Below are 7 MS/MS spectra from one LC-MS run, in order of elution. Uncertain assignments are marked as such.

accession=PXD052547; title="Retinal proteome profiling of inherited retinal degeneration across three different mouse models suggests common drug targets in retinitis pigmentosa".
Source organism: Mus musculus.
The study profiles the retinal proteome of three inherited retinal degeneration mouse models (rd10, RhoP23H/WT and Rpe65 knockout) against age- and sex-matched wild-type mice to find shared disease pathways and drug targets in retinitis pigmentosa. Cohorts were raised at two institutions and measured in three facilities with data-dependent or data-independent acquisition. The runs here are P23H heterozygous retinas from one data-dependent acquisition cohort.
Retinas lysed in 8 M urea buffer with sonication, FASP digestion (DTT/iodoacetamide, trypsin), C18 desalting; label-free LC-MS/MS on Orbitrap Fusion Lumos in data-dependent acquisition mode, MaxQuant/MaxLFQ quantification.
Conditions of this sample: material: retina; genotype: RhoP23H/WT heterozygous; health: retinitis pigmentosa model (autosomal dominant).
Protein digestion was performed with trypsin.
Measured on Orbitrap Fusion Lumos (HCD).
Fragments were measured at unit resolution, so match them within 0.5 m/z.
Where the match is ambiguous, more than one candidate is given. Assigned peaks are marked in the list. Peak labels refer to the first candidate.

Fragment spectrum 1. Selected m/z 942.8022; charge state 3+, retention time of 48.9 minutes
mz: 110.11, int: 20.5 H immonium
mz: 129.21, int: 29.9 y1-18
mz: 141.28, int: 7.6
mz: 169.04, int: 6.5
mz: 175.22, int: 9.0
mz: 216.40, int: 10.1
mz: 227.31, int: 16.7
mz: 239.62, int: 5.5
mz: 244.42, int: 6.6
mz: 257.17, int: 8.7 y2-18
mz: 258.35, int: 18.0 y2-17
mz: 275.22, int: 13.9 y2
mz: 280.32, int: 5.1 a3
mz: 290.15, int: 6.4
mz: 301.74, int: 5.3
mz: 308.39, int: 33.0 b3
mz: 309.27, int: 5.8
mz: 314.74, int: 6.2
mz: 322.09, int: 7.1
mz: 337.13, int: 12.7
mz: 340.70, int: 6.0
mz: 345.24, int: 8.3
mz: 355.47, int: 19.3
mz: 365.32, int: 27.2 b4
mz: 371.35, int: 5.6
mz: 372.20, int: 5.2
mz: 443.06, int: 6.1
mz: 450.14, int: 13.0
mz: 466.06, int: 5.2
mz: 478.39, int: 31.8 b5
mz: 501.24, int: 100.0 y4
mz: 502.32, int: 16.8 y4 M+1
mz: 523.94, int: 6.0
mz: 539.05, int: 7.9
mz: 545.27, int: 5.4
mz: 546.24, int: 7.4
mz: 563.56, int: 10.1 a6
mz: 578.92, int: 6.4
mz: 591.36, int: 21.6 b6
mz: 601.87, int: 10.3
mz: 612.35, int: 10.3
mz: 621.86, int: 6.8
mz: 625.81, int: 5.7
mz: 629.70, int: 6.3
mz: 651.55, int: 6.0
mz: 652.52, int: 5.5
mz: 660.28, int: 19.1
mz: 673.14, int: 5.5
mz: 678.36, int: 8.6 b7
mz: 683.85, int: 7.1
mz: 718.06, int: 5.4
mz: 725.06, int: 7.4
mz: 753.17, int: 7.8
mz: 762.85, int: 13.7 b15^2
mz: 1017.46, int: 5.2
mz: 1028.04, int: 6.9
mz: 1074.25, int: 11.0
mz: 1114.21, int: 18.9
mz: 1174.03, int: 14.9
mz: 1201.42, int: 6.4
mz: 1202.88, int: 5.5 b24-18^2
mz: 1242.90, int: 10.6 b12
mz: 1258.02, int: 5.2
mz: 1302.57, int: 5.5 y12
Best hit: LGHGLLSGEYSKPALESGDGEQVPEQK selected as M+1
Probability correct: 0.90
Alternatives: nothing close

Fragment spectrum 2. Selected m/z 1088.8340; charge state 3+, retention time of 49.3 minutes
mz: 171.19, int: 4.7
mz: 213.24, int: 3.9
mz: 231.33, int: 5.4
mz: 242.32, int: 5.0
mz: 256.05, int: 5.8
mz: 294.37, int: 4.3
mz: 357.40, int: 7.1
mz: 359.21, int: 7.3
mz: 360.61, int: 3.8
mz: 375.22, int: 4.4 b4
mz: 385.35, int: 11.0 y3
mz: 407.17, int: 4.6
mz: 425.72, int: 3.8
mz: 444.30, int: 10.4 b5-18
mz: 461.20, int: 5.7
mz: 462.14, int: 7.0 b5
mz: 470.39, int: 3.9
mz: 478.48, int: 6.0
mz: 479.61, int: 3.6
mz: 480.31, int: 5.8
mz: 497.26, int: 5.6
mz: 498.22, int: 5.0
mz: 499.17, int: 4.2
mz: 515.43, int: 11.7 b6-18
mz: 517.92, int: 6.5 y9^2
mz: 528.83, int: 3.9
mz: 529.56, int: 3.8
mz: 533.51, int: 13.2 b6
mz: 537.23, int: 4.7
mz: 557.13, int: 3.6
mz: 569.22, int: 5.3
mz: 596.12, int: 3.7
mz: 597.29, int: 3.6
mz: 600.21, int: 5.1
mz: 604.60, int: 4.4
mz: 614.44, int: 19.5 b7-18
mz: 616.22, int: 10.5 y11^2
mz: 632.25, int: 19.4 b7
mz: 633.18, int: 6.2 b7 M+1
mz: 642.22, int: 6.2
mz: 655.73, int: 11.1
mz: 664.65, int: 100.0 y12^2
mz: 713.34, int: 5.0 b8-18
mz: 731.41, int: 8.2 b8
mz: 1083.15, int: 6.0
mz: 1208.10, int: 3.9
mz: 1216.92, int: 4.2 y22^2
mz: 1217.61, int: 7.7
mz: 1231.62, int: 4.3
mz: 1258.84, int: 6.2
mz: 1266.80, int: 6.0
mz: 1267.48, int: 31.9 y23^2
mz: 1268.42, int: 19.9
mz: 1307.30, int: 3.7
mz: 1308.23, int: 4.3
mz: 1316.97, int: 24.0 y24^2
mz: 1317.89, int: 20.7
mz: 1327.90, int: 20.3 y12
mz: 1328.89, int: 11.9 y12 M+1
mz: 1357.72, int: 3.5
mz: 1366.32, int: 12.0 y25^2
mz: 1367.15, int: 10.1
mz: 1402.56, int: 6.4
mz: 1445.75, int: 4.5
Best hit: GSETSAVVTEEDDDDEDAAPPVIAPRPDHTK selected as M+1
Probability correct: 0.25
Alternatives: other (prob. 0.75)

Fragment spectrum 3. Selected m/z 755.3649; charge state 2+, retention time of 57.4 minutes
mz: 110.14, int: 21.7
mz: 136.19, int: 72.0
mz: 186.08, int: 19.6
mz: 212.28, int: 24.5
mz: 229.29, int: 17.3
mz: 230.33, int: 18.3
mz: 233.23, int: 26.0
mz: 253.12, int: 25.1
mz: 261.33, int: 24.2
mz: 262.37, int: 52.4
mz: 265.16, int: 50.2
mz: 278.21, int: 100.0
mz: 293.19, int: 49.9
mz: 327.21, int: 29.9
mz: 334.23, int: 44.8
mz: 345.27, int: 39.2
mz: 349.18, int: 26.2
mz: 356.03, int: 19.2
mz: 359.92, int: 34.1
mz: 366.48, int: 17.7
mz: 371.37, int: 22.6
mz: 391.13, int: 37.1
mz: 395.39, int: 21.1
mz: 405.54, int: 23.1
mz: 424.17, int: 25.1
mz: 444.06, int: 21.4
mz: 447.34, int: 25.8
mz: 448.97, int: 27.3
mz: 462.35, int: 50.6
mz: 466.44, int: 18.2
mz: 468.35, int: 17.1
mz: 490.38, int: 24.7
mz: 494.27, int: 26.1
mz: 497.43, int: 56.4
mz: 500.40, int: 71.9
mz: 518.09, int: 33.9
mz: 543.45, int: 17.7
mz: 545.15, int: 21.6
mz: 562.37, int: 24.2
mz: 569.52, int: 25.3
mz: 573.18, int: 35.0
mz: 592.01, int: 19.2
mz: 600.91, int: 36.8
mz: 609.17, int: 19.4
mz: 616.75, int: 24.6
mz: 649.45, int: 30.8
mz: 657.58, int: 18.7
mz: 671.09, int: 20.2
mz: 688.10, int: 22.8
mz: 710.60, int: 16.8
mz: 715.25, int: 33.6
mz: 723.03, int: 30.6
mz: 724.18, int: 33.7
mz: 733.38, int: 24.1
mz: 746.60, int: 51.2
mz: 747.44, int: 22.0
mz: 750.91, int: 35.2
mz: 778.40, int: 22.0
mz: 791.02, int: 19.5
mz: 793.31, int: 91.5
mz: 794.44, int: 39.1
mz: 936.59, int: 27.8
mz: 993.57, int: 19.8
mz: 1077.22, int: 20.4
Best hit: no confident match

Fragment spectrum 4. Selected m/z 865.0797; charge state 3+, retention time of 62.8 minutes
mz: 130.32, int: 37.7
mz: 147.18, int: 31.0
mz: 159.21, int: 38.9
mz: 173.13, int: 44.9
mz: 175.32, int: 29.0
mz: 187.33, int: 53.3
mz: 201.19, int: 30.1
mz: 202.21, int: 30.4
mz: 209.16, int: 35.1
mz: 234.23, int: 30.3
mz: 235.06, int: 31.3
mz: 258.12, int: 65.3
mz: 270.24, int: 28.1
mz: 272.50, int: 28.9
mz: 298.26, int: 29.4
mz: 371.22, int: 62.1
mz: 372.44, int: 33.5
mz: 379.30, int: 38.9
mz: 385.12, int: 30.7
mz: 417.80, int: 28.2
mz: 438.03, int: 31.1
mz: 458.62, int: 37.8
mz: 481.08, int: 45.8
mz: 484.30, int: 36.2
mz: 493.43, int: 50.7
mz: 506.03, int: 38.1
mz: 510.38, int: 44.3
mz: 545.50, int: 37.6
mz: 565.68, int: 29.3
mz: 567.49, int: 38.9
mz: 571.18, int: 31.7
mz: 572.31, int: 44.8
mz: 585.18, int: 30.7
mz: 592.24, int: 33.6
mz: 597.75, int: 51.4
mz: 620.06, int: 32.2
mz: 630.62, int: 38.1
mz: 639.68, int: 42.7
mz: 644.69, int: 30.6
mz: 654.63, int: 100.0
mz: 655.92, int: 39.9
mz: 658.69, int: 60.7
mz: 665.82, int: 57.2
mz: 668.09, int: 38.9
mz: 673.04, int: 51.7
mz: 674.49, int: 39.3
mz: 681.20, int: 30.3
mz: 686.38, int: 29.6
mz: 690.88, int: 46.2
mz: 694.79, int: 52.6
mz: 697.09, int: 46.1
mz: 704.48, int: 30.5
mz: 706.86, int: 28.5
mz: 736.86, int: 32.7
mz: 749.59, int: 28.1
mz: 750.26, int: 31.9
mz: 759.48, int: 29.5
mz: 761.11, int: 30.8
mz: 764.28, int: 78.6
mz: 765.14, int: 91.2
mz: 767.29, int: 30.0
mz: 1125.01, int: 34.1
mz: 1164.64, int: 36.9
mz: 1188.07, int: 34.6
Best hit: unidentified

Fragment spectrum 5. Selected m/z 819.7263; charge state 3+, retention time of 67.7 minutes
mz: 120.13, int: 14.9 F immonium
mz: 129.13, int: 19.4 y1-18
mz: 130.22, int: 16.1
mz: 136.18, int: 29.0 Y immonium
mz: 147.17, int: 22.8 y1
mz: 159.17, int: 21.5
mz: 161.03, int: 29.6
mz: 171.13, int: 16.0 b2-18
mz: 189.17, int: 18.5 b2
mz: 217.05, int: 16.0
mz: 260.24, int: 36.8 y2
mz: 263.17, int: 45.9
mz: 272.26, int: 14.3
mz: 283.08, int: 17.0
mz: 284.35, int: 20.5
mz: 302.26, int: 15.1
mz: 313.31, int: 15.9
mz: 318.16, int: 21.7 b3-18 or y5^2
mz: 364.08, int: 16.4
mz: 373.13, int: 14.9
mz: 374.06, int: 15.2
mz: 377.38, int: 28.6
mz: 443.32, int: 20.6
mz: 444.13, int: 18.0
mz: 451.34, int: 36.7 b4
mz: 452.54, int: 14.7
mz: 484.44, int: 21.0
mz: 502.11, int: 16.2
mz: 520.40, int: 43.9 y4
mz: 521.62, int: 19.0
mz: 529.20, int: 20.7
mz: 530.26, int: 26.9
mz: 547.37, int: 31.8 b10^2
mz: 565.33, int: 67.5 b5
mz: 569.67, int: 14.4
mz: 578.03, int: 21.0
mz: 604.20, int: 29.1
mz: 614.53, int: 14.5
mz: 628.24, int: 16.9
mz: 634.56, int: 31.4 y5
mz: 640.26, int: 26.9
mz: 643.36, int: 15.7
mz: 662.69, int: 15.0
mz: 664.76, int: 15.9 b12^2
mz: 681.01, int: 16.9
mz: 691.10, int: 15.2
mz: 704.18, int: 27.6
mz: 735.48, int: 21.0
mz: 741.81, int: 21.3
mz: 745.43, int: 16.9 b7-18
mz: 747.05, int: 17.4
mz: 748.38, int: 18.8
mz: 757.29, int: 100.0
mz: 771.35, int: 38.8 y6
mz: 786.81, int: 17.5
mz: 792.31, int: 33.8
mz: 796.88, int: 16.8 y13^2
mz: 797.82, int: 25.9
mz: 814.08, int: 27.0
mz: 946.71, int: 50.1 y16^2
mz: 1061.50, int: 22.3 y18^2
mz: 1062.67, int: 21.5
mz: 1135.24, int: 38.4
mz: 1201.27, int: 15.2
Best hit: STM[+15.9949]DNPTTTQYANLMHNFILK selected as M+1
Probability correct: 0.70
Alternatives: STM[+15.9949]DNPTTTQYAN[+0.9840]LMHNFILK (prob. 0.10); other (prob. 0.20)
A deamidated peptide is hard to tell from a heavier isotope of the unmodified one.

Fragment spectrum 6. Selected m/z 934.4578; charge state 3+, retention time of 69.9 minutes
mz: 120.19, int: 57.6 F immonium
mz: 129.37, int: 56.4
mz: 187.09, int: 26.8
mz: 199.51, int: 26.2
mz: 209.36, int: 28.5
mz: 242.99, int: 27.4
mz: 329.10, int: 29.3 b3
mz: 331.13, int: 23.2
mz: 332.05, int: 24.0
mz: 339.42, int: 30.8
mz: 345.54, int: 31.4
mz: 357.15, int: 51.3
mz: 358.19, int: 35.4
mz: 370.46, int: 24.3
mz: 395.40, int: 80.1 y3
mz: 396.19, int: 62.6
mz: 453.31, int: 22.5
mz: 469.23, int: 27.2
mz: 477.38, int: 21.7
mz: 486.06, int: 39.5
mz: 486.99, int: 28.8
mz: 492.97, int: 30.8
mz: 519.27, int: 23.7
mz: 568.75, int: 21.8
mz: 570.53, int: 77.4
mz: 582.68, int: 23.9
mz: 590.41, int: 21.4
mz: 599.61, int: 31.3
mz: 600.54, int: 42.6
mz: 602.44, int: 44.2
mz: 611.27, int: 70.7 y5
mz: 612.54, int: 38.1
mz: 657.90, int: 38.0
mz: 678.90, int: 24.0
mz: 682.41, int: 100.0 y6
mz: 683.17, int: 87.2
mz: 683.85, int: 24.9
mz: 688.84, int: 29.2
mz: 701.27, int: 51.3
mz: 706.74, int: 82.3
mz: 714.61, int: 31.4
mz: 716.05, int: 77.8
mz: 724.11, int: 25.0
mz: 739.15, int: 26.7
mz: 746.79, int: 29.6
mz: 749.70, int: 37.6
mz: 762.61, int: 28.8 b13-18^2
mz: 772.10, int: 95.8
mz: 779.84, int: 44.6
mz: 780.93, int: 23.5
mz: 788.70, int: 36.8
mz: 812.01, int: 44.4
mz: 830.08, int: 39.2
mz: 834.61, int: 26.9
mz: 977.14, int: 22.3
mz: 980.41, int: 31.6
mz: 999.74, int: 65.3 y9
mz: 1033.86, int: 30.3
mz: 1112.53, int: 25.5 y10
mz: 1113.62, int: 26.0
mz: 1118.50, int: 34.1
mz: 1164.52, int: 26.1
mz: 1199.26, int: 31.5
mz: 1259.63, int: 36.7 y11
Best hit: KLSEEEILENQDLFLTSEATDYGR selected as M+1
Probability correct: 0.80
Alternatives: other (prob. 0.20)

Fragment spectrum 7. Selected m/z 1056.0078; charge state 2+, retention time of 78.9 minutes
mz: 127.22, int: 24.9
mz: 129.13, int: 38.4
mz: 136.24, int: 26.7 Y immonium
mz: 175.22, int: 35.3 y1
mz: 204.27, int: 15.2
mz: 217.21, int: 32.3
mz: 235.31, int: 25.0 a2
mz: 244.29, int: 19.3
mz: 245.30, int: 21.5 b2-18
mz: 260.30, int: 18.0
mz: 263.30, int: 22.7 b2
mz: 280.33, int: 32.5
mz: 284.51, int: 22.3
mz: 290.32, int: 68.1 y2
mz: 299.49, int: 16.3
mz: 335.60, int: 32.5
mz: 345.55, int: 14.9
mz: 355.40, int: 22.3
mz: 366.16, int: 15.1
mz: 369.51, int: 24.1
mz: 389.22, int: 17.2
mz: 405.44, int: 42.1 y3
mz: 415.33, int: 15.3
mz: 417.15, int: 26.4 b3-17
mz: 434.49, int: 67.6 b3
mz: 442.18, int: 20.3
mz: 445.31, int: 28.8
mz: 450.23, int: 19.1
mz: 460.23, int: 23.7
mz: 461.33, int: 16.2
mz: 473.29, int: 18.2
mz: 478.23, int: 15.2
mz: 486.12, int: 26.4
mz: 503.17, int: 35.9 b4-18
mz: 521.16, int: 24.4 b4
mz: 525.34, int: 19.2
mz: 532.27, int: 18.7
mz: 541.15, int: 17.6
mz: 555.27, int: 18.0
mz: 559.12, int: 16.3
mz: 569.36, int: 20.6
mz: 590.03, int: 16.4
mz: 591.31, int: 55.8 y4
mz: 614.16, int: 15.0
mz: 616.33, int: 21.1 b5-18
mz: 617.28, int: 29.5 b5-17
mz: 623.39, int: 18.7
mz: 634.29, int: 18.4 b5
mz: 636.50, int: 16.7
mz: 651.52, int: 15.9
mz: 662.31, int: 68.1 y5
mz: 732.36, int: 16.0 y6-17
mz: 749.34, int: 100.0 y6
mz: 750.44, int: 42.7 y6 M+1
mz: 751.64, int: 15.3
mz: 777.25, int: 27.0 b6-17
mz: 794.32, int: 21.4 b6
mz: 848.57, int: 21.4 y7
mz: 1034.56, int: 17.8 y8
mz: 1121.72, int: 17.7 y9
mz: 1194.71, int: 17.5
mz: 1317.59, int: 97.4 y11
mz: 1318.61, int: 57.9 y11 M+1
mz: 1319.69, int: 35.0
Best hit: VYK[+43.0058]SLC[+57.0215]PVSWVSAWDDR
Probability correct: 0.90
Alternatives: nothing close